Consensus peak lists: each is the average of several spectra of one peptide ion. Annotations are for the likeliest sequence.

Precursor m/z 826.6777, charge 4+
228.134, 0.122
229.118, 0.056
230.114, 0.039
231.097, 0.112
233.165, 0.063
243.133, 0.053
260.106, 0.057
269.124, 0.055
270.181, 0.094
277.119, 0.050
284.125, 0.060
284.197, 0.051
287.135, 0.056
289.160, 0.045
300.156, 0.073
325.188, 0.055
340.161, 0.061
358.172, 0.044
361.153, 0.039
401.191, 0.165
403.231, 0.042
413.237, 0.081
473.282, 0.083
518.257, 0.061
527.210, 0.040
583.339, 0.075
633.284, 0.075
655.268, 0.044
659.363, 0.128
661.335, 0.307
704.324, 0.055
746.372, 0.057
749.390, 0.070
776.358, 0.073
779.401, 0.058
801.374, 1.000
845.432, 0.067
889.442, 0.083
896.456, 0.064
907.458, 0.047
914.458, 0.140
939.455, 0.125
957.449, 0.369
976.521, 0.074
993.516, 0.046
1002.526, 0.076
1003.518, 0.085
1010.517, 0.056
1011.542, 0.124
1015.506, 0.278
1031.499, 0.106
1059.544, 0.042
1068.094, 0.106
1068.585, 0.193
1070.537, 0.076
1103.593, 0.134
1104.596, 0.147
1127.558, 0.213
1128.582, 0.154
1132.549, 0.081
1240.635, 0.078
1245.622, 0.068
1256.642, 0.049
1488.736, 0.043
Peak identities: [(403.231, "y3 +QQK"), (518.257, "y4 +D"), (633.284, "y5 +D"), (704.324, "y6 +A"), (801.374, "y7 +P"), (401.191, "y7++"), (914.458, "y8 +L"), (1015.506, "y9 +T"), (1128.582, "y10 +I"), (1256.642, "y11 +Q"), (1488.736, "y13 +TM"), (287.135, "b3 +GQT"), (358.172, "b4 +A"), (907.458, "b9"), (896.456, "y8-H2O"), (269.124, "b3-H2O"), (340.161, "b4-H2O"), (776.358, "b8-H2O"), (889.442, "b9-H2O"), (1002.526, "b10-H2O"), (1003.518, "b10-NH3"), (1059.544, "b11-H2O"), (230.114, "QT internal"), (260.106, "MQ internal"), (284.125, "PAD internal"), (284.197, "ILG internal"), (361.153, "TMQ internal"), (527.210, "PADDQ internal"), (655.268, "PADDQQ internal")]
Best candidate: GQTAYSSVILGNVGNQLLTMQITLPADDQQK
Estimated probability: 90%
Alternative assignments: -
PTMs: none
Formula: C142H235N39O49S
Cleavages seen: 13 of 30
From protein: Inner membrane lipoprotein DcrB (dcrB, P0AEE1)
Position in protein: 140-170
Protein's organism: Escherichia coli
Residues whose order the peaks leave open: G1-T3, Y5-I9, L10-L18, T19-M20, Q29-K31

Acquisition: Biological source: Escherichia coli. Fragment ions were generated by HCD.